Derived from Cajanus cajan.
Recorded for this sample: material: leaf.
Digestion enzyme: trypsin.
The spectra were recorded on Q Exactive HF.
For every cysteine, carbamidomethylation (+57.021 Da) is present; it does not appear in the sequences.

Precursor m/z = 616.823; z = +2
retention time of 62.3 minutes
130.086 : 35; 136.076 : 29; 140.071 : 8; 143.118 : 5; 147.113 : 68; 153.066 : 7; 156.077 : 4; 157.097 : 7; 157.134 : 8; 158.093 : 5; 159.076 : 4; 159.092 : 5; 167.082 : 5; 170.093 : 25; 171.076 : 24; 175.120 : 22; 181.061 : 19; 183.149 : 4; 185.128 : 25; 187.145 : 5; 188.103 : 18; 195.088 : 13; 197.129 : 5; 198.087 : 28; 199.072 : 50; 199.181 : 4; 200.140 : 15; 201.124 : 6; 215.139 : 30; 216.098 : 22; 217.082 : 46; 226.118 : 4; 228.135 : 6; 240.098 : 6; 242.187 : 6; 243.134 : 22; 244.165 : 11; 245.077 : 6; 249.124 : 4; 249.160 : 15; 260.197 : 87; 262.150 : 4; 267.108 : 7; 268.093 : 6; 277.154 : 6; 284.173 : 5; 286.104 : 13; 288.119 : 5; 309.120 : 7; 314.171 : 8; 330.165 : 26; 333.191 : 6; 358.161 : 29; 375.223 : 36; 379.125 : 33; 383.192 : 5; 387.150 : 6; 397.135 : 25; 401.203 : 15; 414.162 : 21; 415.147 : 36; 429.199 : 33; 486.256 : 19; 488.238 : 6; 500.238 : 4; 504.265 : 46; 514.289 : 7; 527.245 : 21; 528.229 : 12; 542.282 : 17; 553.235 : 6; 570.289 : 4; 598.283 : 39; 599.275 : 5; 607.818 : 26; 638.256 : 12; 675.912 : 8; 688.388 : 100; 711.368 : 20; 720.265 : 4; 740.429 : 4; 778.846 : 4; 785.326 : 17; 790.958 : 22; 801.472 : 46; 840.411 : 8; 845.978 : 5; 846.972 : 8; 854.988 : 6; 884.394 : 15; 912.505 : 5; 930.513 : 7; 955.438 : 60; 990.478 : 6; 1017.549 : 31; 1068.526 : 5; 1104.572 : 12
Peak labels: 147.113 [y1], 260.197 [y2], 375.223 [y3], 504.265 [y4], 688.388 [y6], 801.472 [y7], 930.513 [y8], 1017.549 [y9], 1104.572 [y10], 216.098 [b2], 130.086 [y1-17], 242.187 [y2-18], 486.256 [y4-18], 912.505 [y8-18], 198.087 [b2-18], 199.072 [b2-17], 286.104 [b3-17], 414.162 [b4-18], 415.147 [b4-17], 527.245 [b5-18], 528.229 [b5-17], 598.283 [b6-18], 711.368 [b7-18], 840.411 [b8-18], 955.438 [b9-18], 1068.526 [b10-18], 188.103 [a2], 607.818 [precursor-18^2+], 157.134 [LA-28 internal], 185.128 [LA internal], 215.139 [EL-28 internal], 217.082 [SE internal], 243.134 [EL internal], 245.077 [ED internal], 314.171 [ELA internal], 330.165 [SEL internal], 358.161 [IED internal], 401.203 [SELA internal], 429.199 [AIED internal]
Assignment: QSSELAIEDLK
Certainty: 99%
Monoisotopic mass: 1231.6296 Da; Cleavages seen: 9 of 10; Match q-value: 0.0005; Source protein: Carbonic anhydrase (KK1_025603, A0A151SCH4); Protein positions: 4-14; Measured neutral mass: 1231.631 Da; Stretches of unproven order: A6-I7